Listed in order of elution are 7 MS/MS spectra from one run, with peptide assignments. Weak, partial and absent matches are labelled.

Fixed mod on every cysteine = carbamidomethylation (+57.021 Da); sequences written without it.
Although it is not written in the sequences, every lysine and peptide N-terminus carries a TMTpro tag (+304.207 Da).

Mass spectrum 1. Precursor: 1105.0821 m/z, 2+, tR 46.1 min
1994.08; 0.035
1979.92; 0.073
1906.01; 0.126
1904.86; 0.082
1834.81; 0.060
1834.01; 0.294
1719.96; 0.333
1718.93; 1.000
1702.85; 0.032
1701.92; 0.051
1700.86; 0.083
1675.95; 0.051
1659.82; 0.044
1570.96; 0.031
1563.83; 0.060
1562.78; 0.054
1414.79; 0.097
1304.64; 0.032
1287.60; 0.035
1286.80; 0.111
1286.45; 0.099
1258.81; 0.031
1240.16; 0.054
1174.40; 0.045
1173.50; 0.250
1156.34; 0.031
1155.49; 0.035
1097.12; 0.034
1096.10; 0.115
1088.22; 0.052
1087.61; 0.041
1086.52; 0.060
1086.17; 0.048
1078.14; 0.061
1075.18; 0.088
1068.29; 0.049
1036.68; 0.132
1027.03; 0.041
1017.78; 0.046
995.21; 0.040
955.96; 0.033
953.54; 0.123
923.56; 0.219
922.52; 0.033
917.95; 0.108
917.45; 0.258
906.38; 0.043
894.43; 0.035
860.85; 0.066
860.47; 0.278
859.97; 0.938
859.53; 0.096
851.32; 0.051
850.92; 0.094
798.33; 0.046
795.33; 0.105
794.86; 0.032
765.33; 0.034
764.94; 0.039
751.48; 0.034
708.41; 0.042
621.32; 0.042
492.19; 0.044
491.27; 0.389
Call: AN(+0.98)KISYQSSSTEER (99%)
Formula: C81[13C]14H155N21[15N]4O34 | Error: -1.0 ppm | Matched intensity: 75% | Measured neutral mass: 2208.150 Da | Stretches of unproven order: T11-E12, E13-R14
Explained peaks:
- y5, 621.32
- y6, 708.41
- y7, 795.33
- y9, 1086.52
- y10, 1173.50
- y11, 1286.45
- y12, 1718.93
- y12(2+), 859.97
- y13, 1834.01
- y13(2+), 917.45
- b2, 491.27
- b3, 923.56
- b4, 1036.68
- b6, 1286.80
- b7, 1414.79
- b8(2+), 751.48
- b10, 1675.95
- b12, 1906.01
- b12(2+), 953.54
- y8-NH3, 906.38
- y10-H2O, 1155.49
- y12-H2O, 1700.86
- y12-H2O(2+), 850.92
- b9-H2O, 1570.96
- a6, 1258.81
- parent-H2O(2+), 1096.10
- b2 iso1, 492.19
- y9 iso1, 1087.61
- y10-H2O iso1, 1156.34
- y10 iso1, 1174.40
- b6 iso1, 1287.60
- y12 iso1, 1719.96
- y13 iso1, 1834.81

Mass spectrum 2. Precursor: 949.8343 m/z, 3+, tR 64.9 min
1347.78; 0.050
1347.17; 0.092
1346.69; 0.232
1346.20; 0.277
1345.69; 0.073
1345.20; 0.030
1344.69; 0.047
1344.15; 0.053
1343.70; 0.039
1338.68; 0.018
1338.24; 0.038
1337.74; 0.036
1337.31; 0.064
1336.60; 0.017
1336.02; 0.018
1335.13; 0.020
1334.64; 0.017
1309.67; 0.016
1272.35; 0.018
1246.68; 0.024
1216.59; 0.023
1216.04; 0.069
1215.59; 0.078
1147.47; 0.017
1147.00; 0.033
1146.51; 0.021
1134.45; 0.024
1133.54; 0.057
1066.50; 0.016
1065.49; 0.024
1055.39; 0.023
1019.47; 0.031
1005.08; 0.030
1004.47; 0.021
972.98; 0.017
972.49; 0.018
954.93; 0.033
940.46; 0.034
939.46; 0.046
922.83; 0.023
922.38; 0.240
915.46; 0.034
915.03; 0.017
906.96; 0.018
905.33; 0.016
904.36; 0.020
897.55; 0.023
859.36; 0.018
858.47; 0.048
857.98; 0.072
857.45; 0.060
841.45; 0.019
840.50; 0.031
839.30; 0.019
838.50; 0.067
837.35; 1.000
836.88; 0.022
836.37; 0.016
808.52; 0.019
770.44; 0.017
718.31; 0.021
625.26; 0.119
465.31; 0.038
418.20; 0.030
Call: LHYGEN(+0.98)DVQKDVSQSSIYR (60%); or LHYGENDVQ(+0.98)KDVSQSSIYR (30%); or LHYGENDVQKDVSQ(+0.98)SSIYR (5%)
Measured neutral mass: 2846.481 Da
Explained peaks (top candidate):
- y5, 625.26
- y7, 840.50
- y8, 939.46
- y12(2+), 857.45
- y16(2+), 1065.49
- b1, 418.20
- b3, 718.31
- b6, 1019.47
- b10(2+), 897.55
- b11(2+), 954.93
- b12(2+), 1004.47
- b17(3+), 837.35
- b18(2+), 1337.31
- y8-NH3, 922.38
- b9-H2O, 1343.70
- y7 iso1, 841.45
- y8 iso1, 940.46

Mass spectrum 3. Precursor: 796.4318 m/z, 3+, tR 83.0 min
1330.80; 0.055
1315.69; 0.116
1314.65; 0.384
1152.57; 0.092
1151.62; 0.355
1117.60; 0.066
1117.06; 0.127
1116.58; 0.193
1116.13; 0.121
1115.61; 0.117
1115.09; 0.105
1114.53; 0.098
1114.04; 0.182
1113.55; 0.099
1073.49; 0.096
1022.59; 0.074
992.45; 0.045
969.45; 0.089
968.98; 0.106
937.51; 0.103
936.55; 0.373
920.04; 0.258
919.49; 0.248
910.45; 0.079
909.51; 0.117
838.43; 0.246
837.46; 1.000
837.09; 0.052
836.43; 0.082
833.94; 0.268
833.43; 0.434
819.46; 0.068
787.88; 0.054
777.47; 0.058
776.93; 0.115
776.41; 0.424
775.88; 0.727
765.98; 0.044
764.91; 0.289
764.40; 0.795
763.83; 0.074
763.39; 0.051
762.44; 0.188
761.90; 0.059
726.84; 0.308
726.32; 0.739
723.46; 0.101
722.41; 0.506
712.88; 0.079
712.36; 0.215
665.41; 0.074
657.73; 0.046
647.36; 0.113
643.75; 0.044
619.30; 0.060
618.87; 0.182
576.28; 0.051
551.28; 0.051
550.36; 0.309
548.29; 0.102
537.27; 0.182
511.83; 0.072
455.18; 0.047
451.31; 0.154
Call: VTQEFLEYHVN(+0.98)GDVK (99%)
Formula: C96[13C]14H169N21[15N]4O33 | Error: +2.9 ppm | Matched intensity: 60% | Measured neutral mass: 2386.274 Da | Stretches of unproven order: T2-E4
Explained peaks:
- y1, 451.31
- y2, 550.36
- y3, 665.41
- y4, 722.41
- y5, 837.46
- y6, 936.55
- y7, 1073.49
- y7(2+), 537.27
- y8(2+), 618.87
- y14(2+), 992.45
- b4, 762.44
- b5, 909.51
- b6, 1022.59
- b7, 1151.62
- b7(2+), 576.28
- b8, 1314.65
- b9(2+), 726.32
- b10(2+), 775.88
- b11(2+), 833.43
- b14(2+), 968.98
- y3-H2O, 647.36
- y5-H2O, 819.46
- b13(2+) or y6-NH3, 919.49
- y2 iso1, 551.28
- y4 iso1, 723.46
- b4 iso1, 763.39
- y5 iso1, 838.43
- y6 iso1, 937.51
- b7 iso1, 1152.57
- b8 iso1, 1315.69

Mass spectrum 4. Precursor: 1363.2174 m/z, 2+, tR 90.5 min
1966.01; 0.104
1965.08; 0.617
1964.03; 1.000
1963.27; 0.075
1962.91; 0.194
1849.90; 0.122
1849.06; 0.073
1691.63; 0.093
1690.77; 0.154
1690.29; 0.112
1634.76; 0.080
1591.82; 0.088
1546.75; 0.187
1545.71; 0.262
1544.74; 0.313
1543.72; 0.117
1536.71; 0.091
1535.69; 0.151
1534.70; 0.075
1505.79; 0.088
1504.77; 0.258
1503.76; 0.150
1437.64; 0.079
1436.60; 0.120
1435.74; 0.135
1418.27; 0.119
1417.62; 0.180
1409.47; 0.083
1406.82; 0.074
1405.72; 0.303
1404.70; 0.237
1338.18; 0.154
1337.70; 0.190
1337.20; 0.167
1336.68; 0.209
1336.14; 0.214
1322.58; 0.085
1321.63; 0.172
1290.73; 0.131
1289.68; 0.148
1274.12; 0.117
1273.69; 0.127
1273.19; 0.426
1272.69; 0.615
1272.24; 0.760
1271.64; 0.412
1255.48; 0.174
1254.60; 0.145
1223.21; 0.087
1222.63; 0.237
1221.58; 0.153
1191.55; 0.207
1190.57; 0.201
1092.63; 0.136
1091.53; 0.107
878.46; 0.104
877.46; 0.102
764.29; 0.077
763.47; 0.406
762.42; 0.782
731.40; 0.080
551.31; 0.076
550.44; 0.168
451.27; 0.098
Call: TPEVTCVVVDVSQ(+0.98)EDPDVK (50%); or TPEVTCVVVDVSQEDPDVK isolated at M+1 (10%)
Measured neutral mass: 2724.420 Da
Explained peaks (top candidate):
- y1, 451.27
- y2, 550.44
- y4, 762.42
- y5, 877.46
- y8, 1222.63
- y9, 1321.63
- y11, 1535.69
- y12, 1634.76
- b4, 731.40
- b7, 1091.53
- b8, 1190.57
- b9, 1289.68
- b10, 1404.70
- b11, 1503.76
- b14, 1849.06
- b15, 1964.03
- b9-H2O, 1271.64
- y2 iso1, 551.31
- y4 iso1, 763.47
- b9 iso1, 1290.73
- y9 iso1, 1322.58
- y11 iso1, 1536.71
- b15 iso1, 1965.08

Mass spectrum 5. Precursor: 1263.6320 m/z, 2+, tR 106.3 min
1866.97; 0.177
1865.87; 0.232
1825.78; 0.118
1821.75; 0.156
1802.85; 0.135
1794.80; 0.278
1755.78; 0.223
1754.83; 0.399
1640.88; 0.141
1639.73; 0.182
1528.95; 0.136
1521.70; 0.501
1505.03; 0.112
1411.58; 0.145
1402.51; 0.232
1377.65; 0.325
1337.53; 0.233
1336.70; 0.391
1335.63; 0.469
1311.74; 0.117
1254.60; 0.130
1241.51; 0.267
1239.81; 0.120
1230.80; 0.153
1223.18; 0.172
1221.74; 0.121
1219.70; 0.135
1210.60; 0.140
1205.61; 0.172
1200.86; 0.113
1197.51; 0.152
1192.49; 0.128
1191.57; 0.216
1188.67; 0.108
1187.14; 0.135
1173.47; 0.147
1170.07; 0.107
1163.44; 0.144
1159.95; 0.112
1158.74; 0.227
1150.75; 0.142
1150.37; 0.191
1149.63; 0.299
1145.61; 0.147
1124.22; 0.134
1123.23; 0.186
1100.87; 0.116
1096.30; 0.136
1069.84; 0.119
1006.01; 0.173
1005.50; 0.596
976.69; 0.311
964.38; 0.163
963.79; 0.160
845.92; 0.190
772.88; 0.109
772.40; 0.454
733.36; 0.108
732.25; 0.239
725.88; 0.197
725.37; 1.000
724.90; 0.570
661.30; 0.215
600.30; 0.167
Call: IGGEACLWGEYVDATNLTPR (90%)
Formula: C105[13C]7H173N27[15N]2O35S | Error: -2.0 ppm | Matched intensity: 44% | Measured neutral mass: 2525.249 Da | Cleavage: one end was not made by the enzyme | Stretches of unproven order: I1-E4, C6-L7, G9-E10, Y11-V12, N16-R20
Explained peaks:
- y5, 600.30
- y7, 772.40
- y10, 1149.63
- y12, 1335.63
- y13, 1521.70
- y15, 1794.80
- y16, 1865.87
- b4, 661.30
- b5, 732.25
- b7, 1005.50
- b8, 1191.57
- b10, 1377.65
- b12, 1639.73
- b13, 1754.83
- b14, 1825.78
- b8-H2O, 1173.47
- parent-H2O(2+), 1254.60
- b5 iso1, 733.36
- b8 iso1, 1192.49
- y12 iso1, 1336.70
- b12 iso1, 1640.88
- b13 iso1, 1755.78
- y16 iso1, 1866.97

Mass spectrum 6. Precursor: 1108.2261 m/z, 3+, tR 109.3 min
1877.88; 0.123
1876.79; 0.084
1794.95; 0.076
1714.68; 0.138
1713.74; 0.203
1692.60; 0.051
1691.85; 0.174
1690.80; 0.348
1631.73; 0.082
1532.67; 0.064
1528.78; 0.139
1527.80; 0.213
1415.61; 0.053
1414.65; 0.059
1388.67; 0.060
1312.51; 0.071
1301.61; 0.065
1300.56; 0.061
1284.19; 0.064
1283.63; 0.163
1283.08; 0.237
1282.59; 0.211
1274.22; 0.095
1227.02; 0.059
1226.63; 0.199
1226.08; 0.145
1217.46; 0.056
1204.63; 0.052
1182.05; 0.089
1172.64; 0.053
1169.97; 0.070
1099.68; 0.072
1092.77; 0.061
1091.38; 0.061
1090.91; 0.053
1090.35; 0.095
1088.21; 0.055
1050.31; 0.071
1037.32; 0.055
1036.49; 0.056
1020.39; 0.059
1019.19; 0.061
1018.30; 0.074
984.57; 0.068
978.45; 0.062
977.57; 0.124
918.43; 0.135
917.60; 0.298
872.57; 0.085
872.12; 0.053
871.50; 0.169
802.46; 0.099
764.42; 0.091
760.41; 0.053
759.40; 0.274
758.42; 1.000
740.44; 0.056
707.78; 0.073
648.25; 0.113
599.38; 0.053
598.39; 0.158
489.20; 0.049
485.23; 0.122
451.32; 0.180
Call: IAGQQDPGTELLYCENEDLICFK isolated at M+1 (90%)
Formula: C133[13C]14H231N31[15N]4O47S2 | Matched intensity: 53% | Measured neutral mass: 3321.656 Da (M+1 peak) | Stretches of unproven order: I1-A2, D6-T9, C14-E17
Explained peaks:
- y1, 451.32
- y2, 598.39
- y3, 758.42
- y4, 871.50
- y5, 984.57
- y6, 1099.68
- y10, 1631.73
- y11, 1794.95
- y20(2+), 1388.67
- b2, 489.20
- b5, 802.46
- b9, 1172.64
- b10, 1301.61
- b11, 1414.65
- b11(2+), 707.78
- b12, 1527.80
- b12(2+), 764.42
- b13, 1690.80
- b19(2+), 1226.08
- b20(2+), 1283.08
- y3-H2O, 740.44
- y2 iso1, 599.38
- y3 iso1, 759.40
- b11 iso1, 1415.61
- b12 iso1, 1528.78
- b13 iso1, 1691.85

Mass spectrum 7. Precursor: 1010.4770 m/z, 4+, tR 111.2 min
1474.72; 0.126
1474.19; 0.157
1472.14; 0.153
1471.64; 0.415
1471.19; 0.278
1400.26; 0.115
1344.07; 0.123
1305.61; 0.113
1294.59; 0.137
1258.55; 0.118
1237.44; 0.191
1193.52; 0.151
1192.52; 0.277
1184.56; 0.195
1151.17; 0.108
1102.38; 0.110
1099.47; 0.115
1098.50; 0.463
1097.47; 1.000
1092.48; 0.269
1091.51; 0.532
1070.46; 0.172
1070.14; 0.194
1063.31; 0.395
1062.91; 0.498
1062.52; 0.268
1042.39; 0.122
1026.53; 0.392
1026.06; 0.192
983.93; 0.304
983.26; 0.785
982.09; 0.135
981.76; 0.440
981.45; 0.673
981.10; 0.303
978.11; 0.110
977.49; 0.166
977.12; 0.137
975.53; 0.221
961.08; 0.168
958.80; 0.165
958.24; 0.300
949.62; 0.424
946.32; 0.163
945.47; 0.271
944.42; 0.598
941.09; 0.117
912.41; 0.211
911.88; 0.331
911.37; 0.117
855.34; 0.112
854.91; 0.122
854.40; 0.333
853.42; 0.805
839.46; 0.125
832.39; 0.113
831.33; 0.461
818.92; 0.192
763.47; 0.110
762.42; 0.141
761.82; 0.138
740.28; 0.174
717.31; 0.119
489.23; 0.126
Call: CCDLPFPEQACCAEEEKLTFINDLCGPR isolated at M+1 (90%)
Formula: C159[13C]14H271N41[15N]4O55S5 | Matched intensity: 44% | Protein: Extracellular matrix protein 1 (ECM1, A0A5K1UPK1) | Measured neutral mass: 4037.879 Da (M+1 peak) | Stretches of unproven order: C1-D3, P5-F6, P7-Q9, C11-A13, D23-L24, C25-R28
Explained peaks:
- y4, 489.23
- y6, 717.31
- y7, 831.33
- y8, 944.42
- y9, 1091.51
- y10, 1192.52
- y11, 1305.61
- y15(2+), 1063.31
- y18(2+), 1258.55
- y19(2+), 1294.59
- y22(2+), 1471.64
- y22(3+), 981.45
- b3, 740.28
- b4, 853.42
- b6, 1097.47
- b16(2+), 1151.17
- b19(2+), 1474.19
- y7 iso1, 832.39
- b4 iso1, 854.40
- y8 iso1, 945.47
- y9 iso1, 1092.48
- y10 iso1, 1193.52

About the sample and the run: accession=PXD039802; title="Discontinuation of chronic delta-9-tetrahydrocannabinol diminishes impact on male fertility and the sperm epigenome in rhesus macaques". Taxon: Macaca mulatta. Recorded for this sample: run type: fraction series; material: seminal fluid; mixed conditions: pre-THC, moderate THC, heavy THC and post-discontinuation samples plus pooled reference. Protein digestion was performed with trypsin. The experiment used Orbitrap Fusion as its mass spectrometer. Fragment m/z values are accurate only to about 0.5.